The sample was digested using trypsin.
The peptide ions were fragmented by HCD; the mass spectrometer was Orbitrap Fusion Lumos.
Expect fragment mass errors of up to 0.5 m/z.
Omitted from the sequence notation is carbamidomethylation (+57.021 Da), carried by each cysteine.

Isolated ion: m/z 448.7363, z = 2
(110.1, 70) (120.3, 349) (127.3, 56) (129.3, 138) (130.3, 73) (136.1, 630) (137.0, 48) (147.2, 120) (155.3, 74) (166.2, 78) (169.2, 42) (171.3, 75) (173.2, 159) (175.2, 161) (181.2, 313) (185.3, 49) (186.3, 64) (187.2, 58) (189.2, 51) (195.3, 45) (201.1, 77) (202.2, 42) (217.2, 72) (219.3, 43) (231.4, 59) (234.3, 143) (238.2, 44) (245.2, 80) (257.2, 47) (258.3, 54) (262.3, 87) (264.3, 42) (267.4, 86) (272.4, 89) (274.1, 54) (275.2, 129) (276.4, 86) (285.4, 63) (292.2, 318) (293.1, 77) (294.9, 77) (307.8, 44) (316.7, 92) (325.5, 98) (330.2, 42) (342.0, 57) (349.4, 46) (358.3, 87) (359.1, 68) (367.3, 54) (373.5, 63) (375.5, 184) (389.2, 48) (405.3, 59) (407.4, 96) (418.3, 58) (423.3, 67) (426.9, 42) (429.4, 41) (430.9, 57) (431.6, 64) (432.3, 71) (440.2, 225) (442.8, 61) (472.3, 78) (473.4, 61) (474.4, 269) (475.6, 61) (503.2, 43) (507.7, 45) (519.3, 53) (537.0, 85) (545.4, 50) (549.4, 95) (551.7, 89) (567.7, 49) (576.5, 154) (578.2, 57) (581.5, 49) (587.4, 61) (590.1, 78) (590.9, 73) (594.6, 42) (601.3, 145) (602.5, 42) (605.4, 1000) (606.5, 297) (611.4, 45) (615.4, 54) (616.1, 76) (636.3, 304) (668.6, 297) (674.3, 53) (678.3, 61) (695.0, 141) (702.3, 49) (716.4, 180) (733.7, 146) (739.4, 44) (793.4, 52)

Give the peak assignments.
175.2 = y1, 262.3 = y2, 375.5 = y3, 474.4 = y4, 605.4 = y5, 733.7 = y6, 292.2 = b2, 423.3 = b3, 245.2 = y2-NH3, 587.4 = y5-H2O, 275.2 = b2-NH3, 405.3 = b3-H2O, 264.3 = a2, 358.3 = y3-NH3 or y6-H2O++, 475.6 = y4 13C, 606.5 = y5 13C

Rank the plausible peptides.
YQMVISR
Estimated confidence: near certain, 99%

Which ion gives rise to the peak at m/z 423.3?
Ion: b3. m/z: 423.3. Corresponds to the first 3 residues (YQM), charge 1+.

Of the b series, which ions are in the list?
b2 and b3.